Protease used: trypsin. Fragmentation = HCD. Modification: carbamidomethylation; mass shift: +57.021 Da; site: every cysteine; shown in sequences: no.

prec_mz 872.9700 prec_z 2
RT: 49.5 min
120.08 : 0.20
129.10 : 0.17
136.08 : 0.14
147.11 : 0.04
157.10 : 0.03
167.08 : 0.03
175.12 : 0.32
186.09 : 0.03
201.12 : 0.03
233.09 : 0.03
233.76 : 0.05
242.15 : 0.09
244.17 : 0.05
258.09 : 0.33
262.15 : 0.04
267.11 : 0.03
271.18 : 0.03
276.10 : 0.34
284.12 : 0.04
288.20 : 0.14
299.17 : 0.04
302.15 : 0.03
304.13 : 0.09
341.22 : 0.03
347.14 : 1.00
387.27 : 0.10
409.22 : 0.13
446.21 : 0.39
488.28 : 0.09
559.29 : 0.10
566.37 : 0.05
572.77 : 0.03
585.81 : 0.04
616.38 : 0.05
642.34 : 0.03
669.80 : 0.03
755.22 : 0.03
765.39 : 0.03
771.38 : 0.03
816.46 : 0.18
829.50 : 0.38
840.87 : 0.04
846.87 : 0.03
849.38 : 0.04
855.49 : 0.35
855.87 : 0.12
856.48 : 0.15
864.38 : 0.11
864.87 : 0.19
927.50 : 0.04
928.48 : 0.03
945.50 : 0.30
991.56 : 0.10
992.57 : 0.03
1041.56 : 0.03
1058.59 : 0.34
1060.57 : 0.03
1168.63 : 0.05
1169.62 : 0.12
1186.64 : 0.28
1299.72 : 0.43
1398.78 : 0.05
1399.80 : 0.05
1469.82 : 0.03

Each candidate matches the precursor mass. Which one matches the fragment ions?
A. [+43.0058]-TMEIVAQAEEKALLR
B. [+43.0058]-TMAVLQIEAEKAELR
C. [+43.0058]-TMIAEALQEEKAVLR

The answer is B.

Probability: 99%
Annotation:
* 175.12 = y1
* 288.20 = y2
* 488.28 = y4
* 616.38 = y5
* 816.46 = y7
* 945.50 = y8
* 1058.59 = y9
* 1186.64 = y10
* 1299.72 = y11
* 1398.78 = y12
* 1469.82 = y13
* 276.10 = b2
* 347.14 = b3
* 446.21 = b4
* 559.29 = b5
* 271.18 = y2-NH3
* 927.50 = y8-H2O
* 928.48 = y8-NH3
* 1041.56 = y9-NH3
* 1168.63 = y10-H2O
* 1169.62 = y10-NH3
* 258.09 = b2-H2O
* 242.15 = internal-LQ
* 302.15 = internal-MAV
* 341.22 = internal-VLQ